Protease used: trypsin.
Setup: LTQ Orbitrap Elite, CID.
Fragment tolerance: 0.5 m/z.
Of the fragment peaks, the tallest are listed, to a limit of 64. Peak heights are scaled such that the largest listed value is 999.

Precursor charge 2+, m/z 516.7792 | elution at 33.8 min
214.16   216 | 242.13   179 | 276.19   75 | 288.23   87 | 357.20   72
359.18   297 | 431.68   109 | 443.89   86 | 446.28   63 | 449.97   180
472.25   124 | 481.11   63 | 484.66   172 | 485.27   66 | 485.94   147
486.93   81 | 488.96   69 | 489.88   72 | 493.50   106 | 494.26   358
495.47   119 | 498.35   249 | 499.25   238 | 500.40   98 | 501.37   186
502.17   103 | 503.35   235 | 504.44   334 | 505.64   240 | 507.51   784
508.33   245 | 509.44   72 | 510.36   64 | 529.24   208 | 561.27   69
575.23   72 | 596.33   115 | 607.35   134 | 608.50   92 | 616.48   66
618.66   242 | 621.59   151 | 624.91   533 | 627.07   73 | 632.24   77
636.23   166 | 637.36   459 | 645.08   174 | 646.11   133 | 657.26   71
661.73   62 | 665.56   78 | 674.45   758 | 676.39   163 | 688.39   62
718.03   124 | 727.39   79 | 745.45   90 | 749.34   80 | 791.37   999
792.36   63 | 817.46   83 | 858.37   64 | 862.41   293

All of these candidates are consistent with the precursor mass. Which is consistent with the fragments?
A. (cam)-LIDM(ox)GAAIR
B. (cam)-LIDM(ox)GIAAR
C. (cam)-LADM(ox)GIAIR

Candidate C: (cam)-LADM(ox)GIAIR. How many b and y ions does each candidate match? 9 for A, 5 for B and 15 for C.

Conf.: 85%
Ions assigned: 791.37 = y7 | 507.51 = prec-H2O++ | 674.45 = b6 | 359.18 = y3 | 862.41 = y8 | 214.16 = a2 | 529.24 = y5 | 242.13 = b2 | 676.39 = y6 | 472.25 = y4 | 431.68 = y8++ | 745.45 = b7 | 288.23 = y2 | 727.39 = b7-H2O | 357.20 = b3 | 657.26 = b6-NH3 | 561.27 = b5 | 858.37 = b8 | 792.36 = y7 13C